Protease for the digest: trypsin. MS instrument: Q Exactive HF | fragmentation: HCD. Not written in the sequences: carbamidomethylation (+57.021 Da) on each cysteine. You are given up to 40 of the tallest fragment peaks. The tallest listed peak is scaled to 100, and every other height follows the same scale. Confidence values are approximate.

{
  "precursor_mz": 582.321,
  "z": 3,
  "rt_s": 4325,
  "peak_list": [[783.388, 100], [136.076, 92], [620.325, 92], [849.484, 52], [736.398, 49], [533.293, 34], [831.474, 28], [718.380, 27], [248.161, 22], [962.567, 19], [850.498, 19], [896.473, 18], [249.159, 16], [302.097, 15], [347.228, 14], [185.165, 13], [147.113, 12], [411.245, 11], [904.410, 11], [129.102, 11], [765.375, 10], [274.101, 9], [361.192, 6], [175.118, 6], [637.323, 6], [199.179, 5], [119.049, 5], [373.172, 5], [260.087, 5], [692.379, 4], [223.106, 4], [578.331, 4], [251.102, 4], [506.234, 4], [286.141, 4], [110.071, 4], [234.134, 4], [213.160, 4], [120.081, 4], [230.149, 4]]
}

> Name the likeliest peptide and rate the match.
1. LVLHDGTILYSGEVTK (prob. 99%)

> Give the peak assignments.
783.388 [y(7)], 136.076 [imm Y], 620.325 [y(6)], 849.484 [b(8)], 736.398 [b(7)], 533.293 [y(5)], 831.474 [b(8)-H2O], 248.161 [y(2)], 962.567 [b(9)], 896.473 [y(8)], 347.228 [y(3)], 185.165 [a(2)], 147.113 [y(1)], 129.102 [y(1)-H2O], 765.375 [y(7)-H2O], 274.101 [DGT internal], 373.172 [SGEV internal], 223.106 [YS-CO internal], 578.331 [b(5)], 251.102 [YS internal], 286.141 [GEV internal], 110.071 [imm H], 213.160 [b(2)], 230.149 [y(2)-H2O]

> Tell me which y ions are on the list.
y1, y2, y3, y5, y6, y7 and y8.

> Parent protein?
Bifunctional ligase/repressor BirA (birA, A0A3Q8CJS7, Liquorilactobacillus hordei), residues 303 to 318.

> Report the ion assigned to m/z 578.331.
Identity of m/z 578.331: b(5) - the first 5 residues (LVLHD), charge 1+.